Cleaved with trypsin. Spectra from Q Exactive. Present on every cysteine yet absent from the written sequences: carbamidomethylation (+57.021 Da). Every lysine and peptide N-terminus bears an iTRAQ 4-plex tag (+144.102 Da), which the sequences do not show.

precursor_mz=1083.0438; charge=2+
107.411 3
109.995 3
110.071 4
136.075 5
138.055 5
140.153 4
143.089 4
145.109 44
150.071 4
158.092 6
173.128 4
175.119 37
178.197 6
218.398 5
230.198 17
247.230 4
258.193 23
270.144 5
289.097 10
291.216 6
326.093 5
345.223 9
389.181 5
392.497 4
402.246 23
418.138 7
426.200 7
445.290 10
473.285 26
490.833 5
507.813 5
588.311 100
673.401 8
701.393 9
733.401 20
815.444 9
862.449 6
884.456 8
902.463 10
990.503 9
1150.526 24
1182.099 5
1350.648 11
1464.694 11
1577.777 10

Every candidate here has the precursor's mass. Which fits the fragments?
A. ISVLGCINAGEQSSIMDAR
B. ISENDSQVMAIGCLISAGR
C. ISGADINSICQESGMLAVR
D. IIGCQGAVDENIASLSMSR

Option C, ISGADINSICQESGMLAVR. Matched b and y ions: 3 for A, 5 for B, 16 for C and 3 for D.

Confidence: almost certain, 99%
Fragment assignments: b5 (588.311), whole tag (145.109), y1 (175.119), b4 (473.285), y10 (1150.526), b1 (258.193), b3 (402.246), y7 (733.401), a1 (230.198), y12 (1350.648), y13 (1464.694), a4 (445.290), int CQ (289.097), b8 (902.463), y14 (1577.777), b7 (815.444), b6 (701.393), y9 (990.503), b2 (345.223), a6 (673.401), b8-H2O (884.456), int CQE (418.138), y1-NH3 (158.092), y8 (862.449)